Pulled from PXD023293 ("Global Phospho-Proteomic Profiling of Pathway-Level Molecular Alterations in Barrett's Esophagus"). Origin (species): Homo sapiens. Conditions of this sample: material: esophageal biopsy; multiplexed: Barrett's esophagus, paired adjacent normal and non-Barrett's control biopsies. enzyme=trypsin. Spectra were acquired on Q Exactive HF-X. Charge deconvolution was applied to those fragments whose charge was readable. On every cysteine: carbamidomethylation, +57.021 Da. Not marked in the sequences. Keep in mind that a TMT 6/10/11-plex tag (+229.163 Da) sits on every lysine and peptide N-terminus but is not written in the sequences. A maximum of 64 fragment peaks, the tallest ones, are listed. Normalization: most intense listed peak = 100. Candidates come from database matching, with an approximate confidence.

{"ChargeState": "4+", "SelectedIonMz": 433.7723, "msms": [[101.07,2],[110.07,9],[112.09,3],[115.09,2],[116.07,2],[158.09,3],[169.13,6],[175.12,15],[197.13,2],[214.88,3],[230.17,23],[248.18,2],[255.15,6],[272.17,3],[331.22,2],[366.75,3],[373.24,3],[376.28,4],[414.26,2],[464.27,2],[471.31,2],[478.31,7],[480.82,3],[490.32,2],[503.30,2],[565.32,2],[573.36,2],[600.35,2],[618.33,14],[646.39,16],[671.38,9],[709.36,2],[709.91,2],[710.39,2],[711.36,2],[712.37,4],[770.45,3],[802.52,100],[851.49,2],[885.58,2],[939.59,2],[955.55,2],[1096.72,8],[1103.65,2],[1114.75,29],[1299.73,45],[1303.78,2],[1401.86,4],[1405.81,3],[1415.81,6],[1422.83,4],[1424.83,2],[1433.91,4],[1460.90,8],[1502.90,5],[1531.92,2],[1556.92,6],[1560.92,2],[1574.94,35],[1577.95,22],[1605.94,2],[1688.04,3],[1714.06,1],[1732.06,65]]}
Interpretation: TTADQKKPR (99%)
PTMs: only the fixed ones
Calculated mass: 1731.0612 Da
Precursor mass error: -0.6 ppm
Cleavages seen: 6 of 8
Residues the ladder does not order: T2-A3, Q5-K6
Peak labels: y1 = 175.12, y2 = 272.17, y5 = 1114.75, y8 = 1401.86, b1 = 331.22, b3 = 503.30, b4 = 618.33, b6 = 1103.65, b7 = 1460.90, y1-NH3 = 158.09, y2-NH3 = 255.15, b2-H2O = 414.26, precursor = 1732.06, imm(Q) = 101.07, imm(R-NH3) = 112.09, tag ion = 230.17